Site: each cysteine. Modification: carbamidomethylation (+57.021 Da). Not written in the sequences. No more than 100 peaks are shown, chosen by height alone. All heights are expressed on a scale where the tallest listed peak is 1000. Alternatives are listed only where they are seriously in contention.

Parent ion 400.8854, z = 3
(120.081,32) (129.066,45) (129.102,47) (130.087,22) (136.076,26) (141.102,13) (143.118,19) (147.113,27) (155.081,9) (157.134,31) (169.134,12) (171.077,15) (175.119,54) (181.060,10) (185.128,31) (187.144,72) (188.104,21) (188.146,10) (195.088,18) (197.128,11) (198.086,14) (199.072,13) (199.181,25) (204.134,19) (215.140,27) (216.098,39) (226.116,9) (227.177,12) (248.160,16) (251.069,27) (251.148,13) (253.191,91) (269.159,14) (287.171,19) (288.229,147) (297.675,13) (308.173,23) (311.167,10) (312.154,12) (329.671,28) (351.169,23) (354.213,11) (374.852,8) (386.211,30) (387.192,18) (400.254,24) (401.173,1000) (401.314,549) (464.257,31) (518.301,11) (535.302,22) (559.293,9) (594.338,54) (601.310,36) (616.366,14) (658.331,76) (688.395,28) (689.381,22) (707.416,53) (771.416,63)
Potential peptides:
  TNTLLGHLM[+15.9949]GK - 99%
Modified residues: oxidation on M9
Formula: C51H89N15O16S
Calculated mass: 1199.6332 Da
Mass error: +0.9 ppm
Matched intensity: 21%
Bond coverage: 8 of 10
Source protein: Laminin subunit alpha-5 (LAMA5, O15230)
Protein's organism: Homo sapiens
Residues whose order the peaks leave open: T1-N2, T3-L4
Peaks accounted for: 129.102 y1-H2O | 130.087 y1-NH3 | 147.113 y1 | 188.104 a2 | 198.086 b2-H2O | 199.072 b2-NH3 | 204.134 y2 | 216.098 b2 | 287.171 y3-CH4SO | 308.173 internal LGH | 329.671 y6^2+ | 351.169 y3 | 354.213 y7-CH4SO^2+ | 386.211 y7^2+ | 400.254 y4-CH4SO | 464.257 y4 | 594.338 y6-CH4SO | 601.310 y5 | 658.331 y6 | 707.416 y7-CH4SO | 771.416 y7

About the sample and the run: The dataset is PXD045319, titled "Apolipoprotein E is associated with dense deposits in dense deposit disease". The sample comes from Homo sapiens. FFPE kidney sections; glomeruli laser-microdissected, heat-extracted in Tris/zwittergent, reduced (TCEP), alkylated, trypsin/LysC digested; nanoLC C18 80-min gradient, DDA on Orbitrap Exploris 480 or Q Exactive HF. Conditions of this sample: material: laser-microdissected glomeruli (FFPE kidney biopsy). Protein cleavage by trypsin.